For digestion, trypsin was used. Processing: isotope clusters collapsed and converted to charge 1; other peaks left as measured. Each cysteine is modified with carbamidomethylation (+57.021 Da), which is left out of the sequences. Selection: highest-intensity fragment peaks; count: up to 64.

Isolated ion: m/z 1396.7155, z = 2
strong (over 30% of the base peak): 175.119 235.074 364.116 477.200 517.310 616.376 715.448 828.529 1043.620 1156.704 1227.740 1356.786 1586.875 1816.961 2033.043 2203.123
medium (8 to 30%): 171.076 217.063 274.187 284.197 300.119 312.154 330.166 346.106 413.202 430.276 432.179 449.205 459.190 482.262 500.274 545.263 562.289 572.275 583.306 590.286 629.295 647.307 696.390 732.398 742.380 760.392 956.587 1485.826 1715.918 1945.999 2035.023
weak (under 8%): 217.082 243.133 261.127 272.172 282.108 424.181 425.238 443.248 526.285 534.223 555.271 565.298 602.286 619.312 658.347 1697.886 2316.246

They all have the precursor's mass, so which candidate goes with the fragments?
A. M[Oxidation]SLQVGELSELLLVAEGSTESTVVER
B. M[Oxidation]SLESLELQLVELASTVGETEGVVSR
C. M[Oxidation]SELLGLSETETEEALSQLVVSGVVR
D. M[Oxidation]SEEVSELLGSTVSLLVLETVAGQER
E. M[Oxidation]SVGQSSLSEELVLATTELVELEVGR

M[Oxidation]SELLGLSETETEEALSQLVVSGVVR, listed as C. The b and y ions that match come to 2 for A, 5 for B, 25 for C, 5 for D and 2 for E.

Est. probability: 99%
Explained peaks:
171.076,b2-CH4SO
175.119,y1
217.063,b2-H2O
217.082,int. SE
235.074,b2
243.133,int. EL
274.187,y2
284.197,int. LLG
300.119,b3-CH4SO
312.154,int. SEL-H2O
330.166,int. SEL
346.106,b3-H2O
364.116,b3
413.202,b4-CH4SO
430.276,y4
443.248,int. SELL
449.205,a4
459.190,b4-H2O
477.200,b4
517.310,y5
526.285,b5-CH4SO
562.289,a5
572.275,b5-H2O
583.306,b6-CH4SO
590.286,b5
616.376,y6
619.312,a6
629.295,b6-H2O
647.307,b6
696.390,b7-CH4SO
715.448,y7
732.398,a7
742.380,b7-H2O
760.392,b7
828.529,y8
956.587,y9
1043.620,y10
1156.704,y11
1227.740,y12
1356.786,y13
1485.826,y14
1586.875,y15
1715.918,y16
1816.961,y17
1945.999,y18
2033.043,y19
2316.246,y22